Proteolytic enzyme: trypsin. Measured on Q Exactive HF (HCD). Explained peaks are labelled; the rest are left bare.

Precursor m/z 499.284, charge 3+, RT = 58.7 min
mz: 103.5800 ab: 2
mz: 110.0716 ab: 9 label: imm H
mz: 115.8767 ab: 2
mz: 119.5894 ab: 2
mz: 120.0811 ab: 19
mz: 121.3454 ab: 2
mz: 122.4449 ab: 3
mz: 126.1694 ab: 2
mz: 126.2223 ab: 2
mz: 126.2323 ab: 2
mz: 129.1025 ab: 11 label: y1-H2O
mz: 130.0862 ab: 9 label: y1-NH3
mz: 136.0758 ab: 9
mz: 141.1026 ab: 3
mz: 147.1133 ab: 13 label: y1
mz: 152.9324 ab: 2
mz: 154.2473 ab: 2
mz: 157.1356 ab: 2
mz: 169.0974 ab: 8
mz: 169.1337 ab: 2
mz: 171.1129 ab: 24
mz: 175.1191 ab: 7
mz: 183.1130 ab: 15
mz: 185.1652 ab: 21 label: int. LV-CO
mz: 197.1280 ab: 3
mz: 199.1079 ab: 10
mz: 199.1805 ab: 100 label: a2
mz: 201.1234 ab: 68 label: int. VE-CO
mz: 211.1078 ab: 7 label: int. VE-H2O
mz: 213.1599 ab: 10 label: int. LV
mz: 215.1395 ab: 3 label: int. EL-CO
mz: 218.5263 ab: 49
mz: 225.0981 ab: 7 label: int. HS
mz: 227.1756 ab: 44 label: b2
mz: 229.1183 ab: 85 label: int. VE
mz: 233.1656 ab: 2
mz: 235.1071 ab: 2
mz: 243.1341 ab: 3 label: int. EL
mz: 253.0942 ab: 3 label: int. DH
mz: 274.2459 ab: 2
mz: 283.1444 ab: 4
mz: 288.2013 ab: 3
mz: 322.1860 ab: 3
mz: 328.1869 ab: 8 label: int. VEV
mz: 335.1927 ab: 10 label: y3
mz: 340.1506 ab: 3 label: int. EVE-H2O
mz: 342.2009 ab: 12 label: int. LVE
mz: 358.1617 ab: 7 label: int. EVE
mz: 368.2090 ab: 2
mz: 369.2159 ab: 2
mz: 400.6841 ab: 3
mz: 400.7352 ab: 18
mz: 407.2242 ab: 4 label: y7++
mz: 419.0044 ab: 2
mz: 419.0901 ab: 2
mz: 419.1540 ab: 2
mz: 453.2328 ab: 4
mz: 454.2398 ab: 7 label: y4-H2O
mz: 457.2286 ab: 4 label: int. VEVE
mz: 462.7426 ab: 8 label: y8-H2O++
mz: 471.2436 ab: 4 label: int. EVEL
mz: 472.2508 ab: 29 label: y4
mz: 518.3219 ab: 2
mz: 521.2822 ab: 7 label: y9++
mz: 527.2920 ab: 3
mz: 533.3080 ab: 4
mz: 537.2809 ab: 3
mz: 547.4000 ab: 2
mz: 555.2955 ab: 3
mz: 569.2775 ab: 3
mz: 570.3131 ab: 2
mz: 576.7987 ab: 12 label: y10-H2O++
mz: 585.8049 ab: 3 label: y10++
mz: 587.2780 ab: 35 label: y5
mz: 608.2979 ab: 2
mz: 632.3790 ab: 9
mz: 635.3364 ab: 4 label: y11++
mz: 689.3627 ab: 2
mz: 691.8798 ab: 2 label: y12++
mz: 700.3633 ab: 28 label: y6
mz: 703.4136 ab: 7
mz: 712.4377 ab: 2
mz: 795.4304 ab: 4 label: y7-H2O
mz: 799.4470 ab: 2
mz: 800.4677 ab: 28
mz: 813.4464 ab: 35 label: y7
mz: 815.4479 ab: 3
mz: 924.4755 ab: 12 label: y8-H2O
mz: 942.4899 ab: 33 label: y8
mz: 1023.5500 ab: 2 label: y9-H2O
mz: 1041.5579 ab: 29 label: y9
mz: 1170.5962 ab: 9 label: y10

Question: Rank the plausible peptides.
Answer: LLVEVELIDHSTK 0.99

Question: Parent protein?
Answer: IP12379p (Q29QT8), residues 64 to 76 (shared; other genes: 1).